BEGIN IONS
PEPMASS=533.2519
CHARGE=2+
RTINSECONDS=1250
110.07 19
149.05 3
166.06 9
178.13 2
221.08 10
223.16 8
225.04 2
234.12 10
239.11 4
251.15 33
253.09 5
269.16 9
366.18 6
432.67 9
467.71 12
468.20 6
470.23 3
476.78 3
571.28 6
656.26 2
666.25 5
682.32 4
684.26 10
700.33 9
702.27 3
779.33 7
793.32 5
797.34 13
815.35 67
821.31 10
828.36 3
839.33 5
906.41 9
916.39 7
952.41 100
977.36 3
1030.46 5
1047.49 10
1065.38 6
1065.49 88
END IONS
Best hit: IHDETGGSHI
Probability correct: 0.99
Molecular formula: C44H68N14O17
Theoretical neutral mass: 1064.4887 Da
Precursor mass error: +0.5 ppm
Explained intensity: 75%
Backbone bonds with an ion: 7 of 9
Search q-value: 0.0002
Organism: Homo sapiens
Order taken from the database: G6-S8
Matched peaks: 952.41: y9; 1065.49: prec; 815.35: y8; 251.15: b2; 110.07: imm. H; 797.34: b8; 467.71: b9^2+; 269.16: y2; 700.33: y7; 223.16: a2; 779.33: b8-18; 916.39: b9-18; 366.18: b3; 571.28: y6; 253.09: int. HD; 682.32: y7-18; 470.23: y5

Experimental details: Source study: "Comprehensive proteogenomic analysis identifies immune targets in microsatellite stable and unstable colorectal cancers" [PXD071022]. organism=Homo sapiens. Recorded for this sample: material: primary tumor tissue (colon); clinical group: colorectal adenocarcinoma; extract: HLA class I peptides (W6/32 immunoprecipitation). Keep in mind that nobody digested this sample with a protease before measuring it. Recorded on Orbitrap Ascend.